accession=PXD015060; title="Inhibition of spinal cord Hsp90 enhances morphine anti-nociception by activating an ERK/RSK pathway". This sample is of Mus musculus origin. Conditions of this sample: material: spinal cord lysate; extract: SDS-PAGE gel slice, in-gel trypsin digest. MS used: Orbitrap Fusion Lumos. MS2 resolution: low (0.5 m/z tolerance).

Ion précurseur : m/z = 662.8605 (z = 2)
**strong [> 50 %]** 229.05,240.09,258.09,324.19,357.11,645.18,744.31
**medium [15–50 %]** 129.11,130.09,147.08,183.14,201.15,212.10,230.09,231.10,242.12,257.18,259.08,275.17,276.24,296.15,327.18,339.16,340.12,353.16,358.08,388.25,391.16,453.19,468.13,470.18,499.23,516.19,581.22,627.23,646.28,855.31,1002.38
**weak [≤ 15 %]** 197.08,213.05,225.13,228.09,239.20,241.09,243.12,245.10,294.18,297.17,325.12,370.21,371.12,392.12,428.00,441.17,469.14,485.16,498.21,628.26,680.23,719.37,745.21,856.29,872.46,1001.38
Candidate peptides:
  [-17.0265]-QLVEQVEQIQK, 99%
PTMs: ammonia loss on the N-terminus | Calculated mass: 1323.7034 Da | Precursor error: +2.3 ppm | Share of listed intensity explained: 47% | Cleavages seen: 9 of 10 | Protein: Transmembrane emp24 domain-containing protein 9 (Tmed9, Q99KF1) | Observed mass: 1323.706 Da
Peak labels: 147.08 = y1; 275.17 = y2; 388.25 = y3; 516.19 = y4; 645.18 = y5; 744.31 = y6; 872.46 = y7; 1001.38 = y8; 225.13 = b2; 324.19 = b3; 453.19 = b4; 581.22 = b5; 680.23 = b6; 129.11 = y1-H2O; 257.18 = y2-H2O; 258.09 = y2-NH3; 370.21 = y3-H2O; 498.21 = y4-H2O; 499.23 = y4-NH3; 197.08 = a2; 296.15 = a3; 646.28 = y5 13C; 745.21 = y6 13C